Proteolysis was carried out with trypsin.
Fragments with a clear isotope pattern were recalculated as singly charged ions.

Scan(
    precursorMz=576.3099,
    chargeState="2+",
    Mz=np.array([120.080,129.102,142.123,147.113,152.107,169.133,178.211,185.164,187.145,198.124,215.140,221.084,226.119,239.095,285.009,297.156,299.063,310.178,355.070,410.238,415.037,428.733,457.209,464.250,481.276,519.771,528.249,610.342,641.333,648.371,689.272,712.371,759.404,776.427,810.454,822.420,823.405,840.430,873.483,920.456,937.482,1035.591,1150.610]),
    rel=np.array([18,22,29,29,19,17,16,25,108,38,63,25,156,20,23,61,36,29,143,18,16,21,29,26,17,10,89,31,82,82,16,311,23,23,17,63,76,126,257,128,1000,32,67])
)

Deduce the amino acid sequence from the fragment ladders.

Precursor at m/z 576.3099 and 2+, hence neutral mass 1150.605 Da.

Reading the y ions from the C-terminus, with water plus a proton (19.018) as the start:
y1 147.113: +128.095 = K
y2 310.178: +163.065 = Y
y3 457.209: +147.031 = M(+15.99)
y4 528.249: +71.040 = A
y5 641.333: +113.084 = L/I
y6 712.371: +71.038 = A
y7 840.430: +128.059 = Q
y8 937.482: +97.052 = P
Step from the final y ion to the whole peptide (MH+): 214.13 = possibly L/I + T (order not shown)

Reading, N- to C-terminus: <214.13>PQALAM(ox)YK (unresolved stretches are given as masses). I and L are not distinguished.

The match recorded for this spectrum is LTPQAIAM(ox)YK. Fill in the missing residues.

214.13 = LT (calculated 214.132)
Total: 1150.606 Da calculated, 1150.605 Da from the precursor.

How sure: 0.99
Labelled peaks:
147.113	y1
310.178	y2
457.209	y3
528.249	y4
641.333	y5
712.371	y6
840.430	y7
937.482	y8
519.771	y9^2
215.140	b2
129.102	y1-H2O
464.250	y4-CH4SO
648.371	y6-CH4SO
776.427	y7-CH4SO
823.405	y7-NH3
873.483	y8-CH4SO
920.456	y8-NH3
187.145	a2
198.124	PQ-CO internal
226.119	PQ internal
297.156	PQA internal
410.238	PQAI internal
481.276	PQAIA internal